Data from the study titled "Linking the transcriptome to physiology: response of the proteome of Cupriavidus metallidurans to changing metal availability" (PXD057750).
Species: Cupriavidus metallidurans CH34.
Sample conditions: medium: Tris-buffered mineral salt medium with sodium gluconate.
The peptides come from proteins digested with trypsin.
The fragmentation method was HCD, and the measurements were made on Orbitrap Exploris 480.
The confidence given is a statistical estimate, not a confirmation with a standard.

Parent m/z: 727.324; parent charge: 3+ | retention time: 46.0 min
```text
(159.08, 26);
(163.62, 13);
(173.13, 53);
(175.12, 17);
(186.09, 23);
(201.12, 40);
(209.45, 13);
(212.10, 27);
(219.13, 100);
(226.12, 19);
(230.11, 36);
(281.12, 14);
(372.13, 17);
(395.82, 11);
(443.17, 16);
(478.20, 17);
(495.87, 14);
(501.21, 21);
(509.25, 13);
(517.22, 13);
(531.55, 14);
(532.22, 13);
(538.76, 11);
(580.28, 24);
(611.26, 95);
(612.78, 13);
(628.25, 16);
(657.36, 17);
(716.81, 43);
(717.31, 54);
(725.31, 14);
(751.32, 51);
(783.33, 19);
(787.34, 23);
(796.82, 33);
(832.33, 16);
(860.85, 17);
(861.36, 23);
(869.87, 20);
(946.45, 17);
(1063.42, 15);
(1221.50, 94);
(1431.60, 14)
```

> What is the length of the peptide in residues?
22 amino acid residues.

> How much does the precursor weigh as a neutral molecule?
2178.950 Da, from (m/z − 1.00728) × 3.

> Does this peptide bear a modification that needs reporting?
Yes. To be listed: carbamidomethylation on C12 and carbamidomethylation on C16.

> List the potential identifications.
SAAAAHAHGTAC(+57.02)DPNC(+57.02)AGQLSI
Chance of being right: 0.99

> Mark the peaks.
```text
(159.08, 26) [b2];
(163.62, 13) [none];
(173.13, 53) [none];
(175.12, 17) [none];
(186.09, 23) [internal GQ];
(201.12, 40) [y2-H2O];
(209.45, 13) [none];
(212.10, 27) [b3-H2O];
(219.13, 100) [y2];
(226.12, 19) [none];
(230.11, 36) [b3];
(281.12, 14) [none];
(372.13, 17) [none];
(395.82, 11) [none];
(443.17, 16) [internal PNC(+57.02)A];
(478.20, 17) [none];
(495.87, 14) [none];
(501.21, 21) [none];
(509.25, 13) [b6];
(517.22, 13) [none];
(531.55, 14) [none];
(532.22, 13) [none];
(538.76, 11) [none];
(580.28, 24) [b7];
(611.26, 95) [b13^2];
(612.78, 13) [none];
(628.25, 16) [internal PNC(+57.02)AGQ];
(657.36, 17) [none];
(716.81, 43) [b15^2];
(717.31, 54) [b15^2 M+1];
(725.31, 14) [none];
(751.32, 51) [none];
(783.33, 19) [none];
(787.34, 23) [none];
(796.82, 33) [b16^2];
(832.33, 16) [b17^2];
(860.85, 17) [b18^2];
(861.36, 23) [b18^2 M+1];
(869.87, 20) [none];
(946.45, 17) [b11];
(1063.42, 15) [none];
(1221.50, 94) [b13];
(1431.60, 14) [none]
```

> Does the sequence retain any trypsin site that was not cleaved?
Zero.

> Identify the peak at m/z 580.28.
The ion b7 accounts for m/z 580.28: the first 7 residues (SAAAAHA), charge 1+.